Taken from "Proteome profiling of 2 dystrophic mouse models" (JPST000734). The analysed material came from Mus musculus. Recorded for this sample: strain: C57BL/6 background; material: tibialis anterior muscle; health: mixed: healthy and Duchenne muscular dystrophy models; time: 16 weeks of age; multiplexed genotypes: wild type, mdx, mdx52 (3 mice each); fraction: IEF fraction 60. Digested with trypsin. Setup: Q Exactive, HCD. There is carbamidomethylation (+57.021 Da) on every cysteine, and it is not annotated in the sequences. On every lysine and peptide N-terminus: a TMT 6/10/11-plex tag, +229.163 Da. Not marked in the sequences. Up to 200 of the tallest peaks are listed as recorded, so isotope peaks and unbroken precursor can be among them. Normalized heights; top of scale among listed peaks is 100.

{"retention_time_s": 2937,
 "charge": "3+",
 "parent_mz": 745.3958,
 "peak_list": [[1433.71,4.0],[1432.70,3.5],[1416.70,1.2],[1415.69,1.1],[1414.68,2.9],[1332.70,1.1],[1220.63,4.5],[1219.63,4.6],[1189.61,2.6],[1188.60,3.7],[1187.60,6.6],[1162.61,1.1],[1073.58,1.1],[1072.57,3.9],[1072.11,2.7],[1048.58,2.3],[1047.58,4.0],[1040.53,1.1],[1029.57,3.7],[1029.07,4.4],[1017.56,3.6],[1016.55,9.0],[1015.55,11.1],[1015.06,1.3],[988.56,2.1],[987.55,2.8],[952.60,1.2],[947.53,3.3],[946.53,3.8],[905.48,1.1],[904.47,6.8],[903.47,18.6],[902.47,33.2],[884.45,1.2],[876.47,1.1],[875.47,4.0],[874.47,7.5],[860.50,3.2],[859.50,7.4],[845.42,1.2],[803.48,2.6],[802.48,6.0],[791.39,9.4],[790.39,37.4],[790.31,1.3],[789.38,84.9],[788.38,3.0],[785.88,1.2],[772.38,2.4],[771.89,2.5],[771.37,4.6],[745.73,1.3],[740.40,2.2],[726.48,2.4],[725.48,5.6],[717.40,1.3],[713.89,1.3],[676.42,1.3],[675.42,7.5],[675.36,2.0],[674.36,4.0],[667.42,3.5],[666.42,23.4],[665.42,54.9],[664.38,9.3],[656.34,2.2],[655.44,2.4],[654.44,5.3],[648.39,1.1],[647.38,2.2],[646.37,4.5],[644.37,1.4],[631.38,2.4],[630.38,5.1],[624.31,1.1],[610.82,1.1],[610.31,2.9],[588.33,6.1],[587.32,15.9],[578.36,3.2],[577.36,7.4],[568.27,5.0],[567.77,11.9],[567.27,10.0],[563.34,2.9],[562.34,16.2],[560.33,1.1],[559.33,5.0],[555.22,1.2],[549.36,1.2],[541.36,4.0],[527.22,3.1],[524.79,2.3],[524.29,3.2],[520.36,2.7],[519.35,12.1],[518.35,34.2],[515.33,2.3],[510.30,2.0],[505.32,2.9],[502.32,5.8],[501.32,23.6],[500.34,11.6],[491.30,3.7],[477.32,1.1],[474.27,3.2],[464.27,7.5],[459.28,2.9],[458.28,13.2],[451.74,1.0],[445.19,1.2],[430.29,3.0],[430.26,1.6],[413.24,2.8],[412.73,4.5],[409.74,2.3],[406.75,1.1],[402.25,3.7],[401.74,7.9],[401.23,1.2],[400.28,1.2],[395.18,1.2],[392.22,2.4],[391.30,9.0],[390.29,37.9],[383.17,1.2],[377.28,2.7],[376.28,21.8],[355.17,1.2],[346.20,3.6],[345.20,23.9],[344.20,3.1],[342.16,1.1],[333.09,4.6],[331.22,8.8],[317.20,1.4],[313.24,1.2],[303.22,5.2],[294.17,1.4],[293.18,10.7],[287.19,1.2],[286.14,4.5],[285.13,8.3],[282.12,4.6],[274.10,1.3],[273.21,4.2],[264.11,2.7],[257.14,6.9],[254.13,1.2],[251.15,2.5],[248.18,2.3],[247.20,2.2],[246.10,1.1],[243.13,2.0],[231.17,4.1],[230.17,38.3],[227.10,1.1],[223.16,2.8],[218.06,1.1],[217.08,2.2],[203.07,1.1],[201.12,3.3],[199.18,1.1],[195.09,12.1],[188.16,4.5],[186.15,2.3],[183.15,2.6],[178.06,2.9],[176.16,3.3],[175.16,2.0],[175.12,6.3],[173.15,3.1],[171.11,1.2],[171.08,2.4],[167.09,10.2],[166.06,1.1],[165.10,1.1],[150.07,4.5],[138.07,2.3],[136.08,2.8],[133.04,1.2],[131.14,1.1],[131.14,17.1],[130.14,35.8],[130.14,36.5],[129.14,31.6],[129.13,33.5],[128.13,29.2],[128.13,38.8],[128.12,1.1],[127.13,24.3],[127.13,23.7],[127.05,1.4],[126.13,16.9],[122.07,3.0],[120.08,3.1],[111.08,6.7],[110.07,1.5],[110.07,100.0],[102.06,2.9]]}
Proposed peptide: not identified
Neutral mass: 2233.166 Da